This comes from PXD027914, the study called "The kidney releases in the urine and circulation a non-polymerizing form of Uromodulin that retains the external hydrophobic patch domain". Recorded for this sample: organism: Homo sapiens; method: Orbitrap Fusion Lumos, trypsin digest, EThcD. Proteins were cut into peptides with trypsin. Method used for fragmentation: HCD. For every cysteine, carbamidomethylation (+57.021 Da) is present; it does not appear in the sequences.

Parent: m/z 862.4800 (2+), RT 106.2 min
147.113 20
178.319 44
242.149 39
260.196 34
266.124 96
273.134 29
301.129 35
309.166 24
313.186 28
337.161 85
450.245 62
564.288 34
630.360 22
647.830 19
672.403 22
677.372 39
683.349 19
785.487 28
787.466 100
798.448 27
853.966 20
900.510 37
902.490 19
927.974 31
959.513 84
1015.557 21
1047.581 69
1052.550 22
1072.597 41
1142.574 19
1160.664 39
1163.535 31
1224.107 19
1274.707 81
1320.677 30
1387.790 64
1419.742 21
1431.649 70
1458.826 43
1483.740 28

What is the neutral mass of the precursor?
Computed: 1722.945 Da. Method: (m/z − 1.00728) × 2.

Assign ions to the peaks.
266.124 (b_3); 337.161 (b_4); 1274.707 (y_11); 1047.581 (y_9); 1387.790 (y_12); 450.245 (b_5); 1458.826 (y_13); 677.372 (b_7); 1160.664 (y_10); 900.510 (y_8); 564.288 (b_6); 260.196 (y_2); 785.487 (y_7); 798.448 (y_14 2+); 309.166 (a_4); 672.403 (y_6); 1052.550 (b_10); 147.113 (y_1); 853.966 (precursor-NH3 2+); 647.830 (b_12 2+); 683.349 (b_13 2+)

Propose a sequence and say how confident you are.
AGHALNLFDLNQAVLK (0.99)

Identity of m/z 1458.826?
m/z 1458.826 = y_13; the last 13 residues (ALNLFDLNQAVLK), charge 1+.

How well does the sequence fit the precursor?
The deviation from the calculated m/z of 862.4781 is +2.2 ppm.